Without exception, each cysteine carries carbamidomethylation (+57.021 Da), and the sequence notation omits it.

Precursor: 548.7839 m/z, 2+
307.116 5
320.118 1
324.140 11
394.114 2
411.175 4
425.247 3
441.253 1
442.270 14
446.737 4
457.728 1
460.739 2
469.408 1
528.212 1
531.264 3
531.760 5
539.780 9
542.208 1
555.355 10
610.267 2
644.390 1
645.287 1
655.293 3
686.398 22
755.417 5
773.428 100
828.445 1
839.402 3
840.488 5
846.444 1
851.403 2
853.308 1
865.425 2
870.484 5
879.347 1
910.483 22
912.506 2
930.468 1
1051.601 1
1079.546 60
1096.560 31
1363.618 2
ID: WHSMIPLGR [high]
Precursor mass error: -10.5 ppm; Bonds covered: 6 of 8; Protein's organism: Periconia digitata; Precursor neutral mass: 1095.553 Da
Interpreted peaks: 442.27 y4 | 555.36 y5 | 686.40 y6 | 773.43 y7 | 910.48 y8 | 324.14 b2 | 411.18 b3 | 542.21 b4 | 655.29 b5 | 865.43 b7 | 425.25 y4-NH3 | 755.42 y7-H2O | 446.74 y8-H2O++ | 539.78 p-H2O++ | 1096.56 p

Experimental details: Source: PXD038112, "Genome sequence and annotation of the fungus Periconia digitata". The sample was prepared from Periconia digitata. Mycelium ground in liquid nitrogen, sequential Tris/NaCl/urea/guanidine extraction, reduction, alkylation, trypsin digestion, C18 cleanup; nanoUHPLC timsTOF Pro PASEF DDA, Aurora C18 column, 57 min gradient. Conditions of this sample: strain: Y3 (CNCM I-4278); material: mycelium. Proteins were proteolysed with trypsin. Acquisition was done on timsTOF Pro.